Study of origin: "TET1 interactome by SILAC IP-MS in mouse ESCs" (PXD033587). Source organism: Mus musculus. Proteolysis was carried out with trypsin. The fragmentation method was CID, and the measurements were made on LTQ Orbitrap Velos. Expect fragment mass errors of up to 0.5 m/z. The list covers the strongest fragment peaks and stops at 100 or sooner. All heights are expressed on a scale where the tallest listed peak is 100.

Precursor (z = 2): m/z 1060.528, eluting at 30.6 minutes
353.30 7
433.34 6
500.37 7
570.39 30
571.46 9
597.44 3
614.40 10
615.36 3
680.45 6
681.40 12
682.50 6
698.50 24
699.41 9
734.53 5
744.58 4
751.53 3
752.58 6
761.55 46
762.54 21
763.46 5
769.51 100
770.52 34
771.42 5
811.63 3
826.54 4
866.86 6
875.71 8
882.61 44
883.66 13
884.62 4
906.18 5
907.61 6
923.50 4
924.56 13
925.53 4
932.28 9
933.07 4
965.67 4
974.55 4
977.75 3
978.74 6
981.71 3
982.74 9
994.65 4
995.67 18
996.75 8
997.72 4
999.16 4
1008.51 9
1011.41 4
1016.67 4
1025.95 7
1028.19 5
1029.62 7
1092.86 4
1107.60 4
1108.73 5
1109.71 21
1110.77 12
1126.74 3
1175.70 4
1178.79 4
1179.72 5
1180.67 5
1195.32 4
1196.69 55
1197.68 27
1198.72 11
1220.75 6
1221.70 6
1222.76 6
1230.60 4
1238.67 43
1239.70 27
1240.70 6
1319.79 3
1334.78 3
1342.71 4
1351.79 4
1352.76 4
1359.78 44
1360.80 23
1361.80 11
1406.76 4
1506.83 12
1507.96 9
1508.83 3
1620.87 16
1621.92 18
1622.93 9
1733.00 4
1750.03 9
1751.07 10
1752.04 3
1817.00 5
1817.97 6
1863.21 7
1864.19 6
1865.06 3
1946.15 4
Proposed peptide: [Carbamidomethyl]-VTLENFYSNLIAQHEER (65%); else other (35%)
What each peak is:
353.30 b3-H2O
433.34 y3
500.37 b4
570.39 y4
571.46 y4 M+1
597.44 b5-NH3
614.40 b5
615.36 b5 M+1
681.40 y5-NH3
682.50 y5-NH3 M+1
698.50 y5
699.41 y5 M+1
744.58 b6-NH3
751.53 y6-H2O
761.55 b6
762.54 b6 M+1
769.51 y6
770.52 y6 M+1
875.71 y14++
882.61 y7
883.66 y7 M+1
907.61 b7-NH3
924.56 b7
925.53 b7 M+1
932.28 y15++
982.74 y16++
994.65 b8-NH3
995.67 y8
996.75 y8 M+1
1107.60 b9-H2O
1108.73 b9-NH3
1109.71 y9
1110.77 y9 M+1
1178.79 y10-H2O
1179.72 y10-NH3
1180.67 y10-NH3 M+1
1196.69 y10
1197.68 y10 M+1
1220.75 b10-H2O
1221.70 b10-NH3
1238.67 b10
1239.70 b10 M+1
1334.78 b11-NH3
1342.71 y11-NH3
1351.79 b11
1352.76 b11 M+1
1359.78 y11
1360.80 y11 M+1
1506.83 y12
1507.96 y12 M+1
1620.87 y13
1621.92 y13 M+1
1733.00 y14-NH3
1750.03 y14
1751.07 y14 M+1
1817.00 b15
1817.97 b15 M+1